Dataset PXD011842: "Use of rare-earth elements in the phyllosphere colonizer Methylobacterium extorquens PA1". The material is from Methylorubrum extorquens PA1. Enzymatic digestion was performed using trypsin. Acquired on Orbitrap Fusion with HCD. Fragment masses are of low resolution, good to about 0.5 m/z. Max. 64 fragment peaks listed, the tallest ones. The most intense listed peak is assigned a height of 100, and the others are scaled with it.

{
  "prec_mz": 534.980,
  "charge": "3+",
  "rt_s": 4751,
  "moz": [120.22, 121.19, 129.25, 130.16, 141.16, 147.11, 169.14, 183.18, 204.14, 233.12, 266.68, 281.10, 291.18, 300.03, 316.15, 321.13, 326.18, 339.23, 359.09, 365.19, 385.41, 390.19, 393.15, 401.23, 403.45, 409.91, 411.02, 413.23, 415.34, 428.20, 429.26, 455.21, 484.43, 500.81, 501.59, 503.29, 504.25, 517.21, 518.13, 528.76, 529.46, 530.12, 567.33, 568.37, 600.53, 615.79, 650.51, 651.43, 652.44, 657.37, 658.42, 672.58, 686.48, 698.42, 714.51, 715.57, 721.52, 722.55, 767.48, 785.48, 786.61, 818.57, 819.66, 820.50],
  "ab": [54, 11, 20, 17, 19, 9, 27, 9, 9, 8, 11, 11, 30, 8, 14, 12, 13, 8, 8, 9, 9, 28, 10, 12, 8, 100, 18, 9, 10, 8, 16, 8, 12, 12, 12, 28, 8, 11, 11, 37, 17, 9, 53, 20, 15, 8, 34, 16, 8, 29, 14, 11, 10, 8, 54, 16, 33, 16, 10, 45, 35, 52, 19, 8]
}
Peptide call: KPIDIFAPAFIVSGK
Probability: 99%
Monoisotopic mass: 1601.9181 Da
Intensity explained: 52%
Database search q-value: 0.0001
From protein: Uncharacterized protein (KEC54_00220, A0AAX3WF49)
Protein positions: 61-75
Measured neutral mass: 1601.918 Da
Residues whose order the peaks leave open: K1-I3, D4-I5
Ions assigned:
  120.22 Imm-F
  147.11 y1
  204.14 y2
  291.18 y3
  339.23 b3
  390.19 y4
  409.91 y8²⁺
  503.29 y5
  504.25 y5+i
  567.33 b5
  568.37 b5+i
  650.51 y6
  651.43 y6+i
  714.51 b6
  715.57 b6+i
  721.52 y7
  722.55 y7+i
  785.48 b7
  818.57 y8
  819.66 y8+i